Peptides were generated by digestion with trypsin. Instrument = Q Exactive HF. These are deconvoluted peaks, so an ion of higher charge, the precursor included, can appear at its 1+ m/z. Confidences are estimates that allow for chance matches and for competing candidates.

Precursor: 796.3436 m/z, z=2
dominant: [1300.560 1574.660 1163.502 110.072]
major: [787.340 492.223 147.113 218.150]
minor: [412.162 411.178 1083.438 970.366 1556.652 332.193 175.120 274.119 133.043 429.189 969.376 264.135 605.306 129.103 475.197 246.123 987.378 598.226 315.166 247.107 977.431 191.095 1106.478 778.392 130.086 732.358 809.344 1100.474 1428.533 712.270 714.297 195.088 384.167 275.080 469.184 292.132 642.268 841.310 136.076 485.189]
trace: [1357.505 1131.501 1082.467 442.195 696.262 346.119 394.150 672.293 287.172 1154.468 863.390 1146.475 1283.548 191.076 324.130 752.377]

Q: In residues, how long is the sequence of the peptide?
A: 13 residues long.

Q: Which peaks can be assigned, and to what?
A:
m/z 147.113: y1 +K
m/z 218.150: y2 +A
m/z 332.193: y3 +N
m/z 492.223: y4 +C[Carbamidomethyl]
m/z 605.306: y5 +I
m/z 863.390: y7 +EE
m/z 977.431: y8 +N
m/z 1106.478: y9 +E
m/z 1163.502: y10 +G
m/z 1300.560: y11 +H
m/z 292.132: b2 +QY
m/z 429.189: b3 +H
m/z 987.378: b8
m/z 1100.474: b9 +I
m/z 129.103: y1-H2O
m/z 130.086: y1-NH3
m/z 315.166: y3-NH3
m/z 475.197: y4-NH3
m/z 1146.475: y10-NH3
m/z 642.268: y11-NH3++
m/z 274.119: b2-H2O
m/z 411.178: b3-H2O
m/z 412.162: b3-NH3
m/z 469.184: b4-NH3
m/z 598.226: b5-NH3
m/z 712.270: b6-NH3
m/z 841.310: b7-NH3
m/z 969.376: b8-H2O
m/z 485.189: b8-H2O++
m/z 1083.438: b9-NH3
m/z 1357.505: b11-NH3
m/z 264.135: a2
m/z 787.340: parent-H2O++
m/z 195.088: internal-HG
m/z 275.080: internal-C[Carbamidomethyl]N
m/z 324.130: internal-HGE
m/z 346.119: internal-C[Carbamidomethyl]NA
m/z 110.072: imm(H)
m/z 133.043: imm(C(cam))
m/z 136.076: imm(Y)

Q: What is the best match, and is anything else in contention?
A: QYHGENEEIC[Carbamidomethyl]NAK
Assignment confidence: almost certain

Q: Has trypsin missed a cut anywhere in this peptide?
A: Missed sites: 0.